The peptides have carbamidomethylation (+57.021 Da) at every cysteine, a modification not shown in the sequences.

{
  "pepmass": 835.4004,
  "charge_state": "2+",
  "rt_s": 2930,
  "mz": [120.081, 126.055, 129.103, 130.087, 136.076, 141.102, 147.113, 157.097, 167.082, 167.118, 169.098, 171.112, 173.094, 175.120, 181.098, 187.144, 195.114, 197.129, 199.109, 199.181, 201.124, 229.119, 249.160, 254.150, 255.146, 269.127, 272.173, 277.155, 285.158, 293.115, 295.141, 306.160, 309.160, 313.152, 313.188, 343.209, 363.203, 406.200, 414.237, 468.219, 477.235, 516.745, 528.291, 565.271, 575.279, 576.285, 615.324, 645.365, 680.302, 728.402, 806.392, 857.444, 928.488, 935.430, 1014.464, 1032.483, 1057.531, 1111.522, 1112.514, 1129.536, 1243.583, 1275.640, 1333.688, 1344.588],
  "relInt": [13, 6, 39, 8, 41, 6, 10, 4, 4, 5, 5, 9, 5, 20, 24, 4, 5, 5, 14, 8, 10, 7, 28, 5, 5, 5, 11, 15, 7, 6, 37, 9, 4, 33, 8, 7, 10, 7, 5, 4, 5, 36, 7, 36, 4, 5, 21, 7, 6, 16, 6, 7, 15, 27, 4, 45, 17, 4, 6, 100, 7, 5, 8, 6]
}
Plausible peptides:
- DLPTNPPPASASSEMR [0.99]
PTMs: none | Chemical formula: C69H112N20O26S | Theoretical neutral mass: 1668.7777 Da | Backbone bonds with an ion: 8 of 15 | Organism: Kuenenia stuttgartiensis
Peaks accounted for: 175.120 [y1]; 201.124 [a2]; 229.119 [b2]; 295.141 [int PTN-H2O]; 306.160 [y2]; 309.160 [int NPP]; 313.152 [int PTN]; 363.203 [int PPPA]; 468.219 [y9++]; 516.745 [y10++]; 565.271 [y11++]; 680.302 [y6]; 935.430 [y9]; 1014.464 [y10-H2O]; 1032.483 [y10]; 1111.522 [y11-H2O]; 1112.514 [y11-NH3]; 1129.536 [y11]; 1243.583 [y12]

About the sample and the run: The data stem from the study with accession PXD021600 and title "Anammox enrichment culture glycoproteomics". Species in the dataset: Candidatus Kuenenia stuttgartensis and Candidatus Brocadia sapporoensis. Recorded for this sample: material: enrichment culture biomass. enzyme=trypsin. Instrument used: Q Exactive. Fragmentation used: HCD.